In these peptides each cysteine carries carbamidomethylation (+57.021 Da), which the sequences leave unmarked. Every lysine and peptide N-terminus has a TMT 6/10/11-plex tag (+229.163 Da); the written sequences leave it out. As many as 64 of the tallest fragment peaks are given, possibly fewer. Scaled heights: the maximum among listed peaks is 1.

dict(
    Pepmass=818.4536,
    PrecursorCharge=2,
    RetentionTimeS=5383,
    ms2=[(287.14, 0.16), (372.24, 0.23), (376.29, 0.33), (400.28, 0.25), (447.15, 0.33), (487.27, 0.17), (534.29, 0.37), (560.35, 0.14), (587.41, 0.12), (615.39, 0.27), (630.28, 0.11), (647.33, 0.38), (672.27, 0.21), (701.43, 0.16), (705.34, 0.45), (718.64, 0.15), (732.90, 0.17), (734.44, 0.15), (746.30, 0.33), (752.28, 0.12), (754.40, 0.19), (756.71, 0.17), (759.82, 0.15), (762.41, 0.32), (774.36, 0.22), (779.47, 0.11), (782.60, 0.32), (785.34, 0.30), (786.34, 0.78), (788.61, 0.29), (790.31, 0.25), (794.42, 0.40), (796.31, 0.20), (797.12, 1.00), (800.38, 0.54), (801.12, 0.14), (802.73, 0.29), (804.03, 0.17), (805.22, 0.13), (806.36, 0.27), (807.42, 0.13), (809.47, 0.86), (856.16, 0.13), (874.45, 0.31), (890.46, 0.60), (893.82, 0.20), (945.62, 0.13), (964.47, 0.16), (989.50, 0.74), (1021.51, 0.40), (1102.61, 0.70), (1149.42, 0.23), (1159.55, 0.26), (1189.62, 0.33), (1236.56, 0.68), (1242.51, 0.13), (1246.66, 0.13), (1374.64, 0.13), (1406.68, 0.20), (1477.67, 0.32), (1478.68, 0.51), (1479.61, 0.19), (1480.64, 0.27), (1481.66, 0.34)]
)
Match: GISQFQVLGSQSR - secure
Mods: only the fixed ones
Molecular formula: C68[13C]4H119N20[15N]O22
Calculated monoisotopic mass: 1634.8943 Da
Intensity explained: 42%
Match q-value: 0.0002
Taxon: Homo sapiens
Ions assigned: 287.14 is b1; 372.24 is a2; 400.28 is b2; 487.27 is b3; 534.29 is y5; 587.41 is a4; 615.39 is b4; 630.28 is y6-NH3; 647.33 is y6; 734.44 is a5; 746.30 is y7; 762.41 is b5; 809.47 is parent-H2O^2; 874.45 is y8; 890.46 is b6; 989.50 is b7; 1021.51 is y9; 1102.61 is b8; 1149.42 is y10; 1159.55 is b9; 1236.56 is y11; 1246.66 is b10; 1374.64 is b11

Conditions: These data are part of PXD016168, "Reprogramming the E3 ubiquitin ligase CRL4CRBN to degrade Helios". Species of origin: Homo sapiens. The sample: run type: fraction series; strain: Jurkat; material: cells; health: T-cell acute lymphoblastic leukemia cell line; time: 4 hours; tmt channels: vehicle (DMSO) x3, ALV1 1 µM, ALV2 1 µM; fraction: 1. Protein cleavage by trypsin. How were the spectra acquired? On Orbitrap Fusion Lumos, using CID. Fragments were measured at unit resolution, so match them within 0.5 m/z.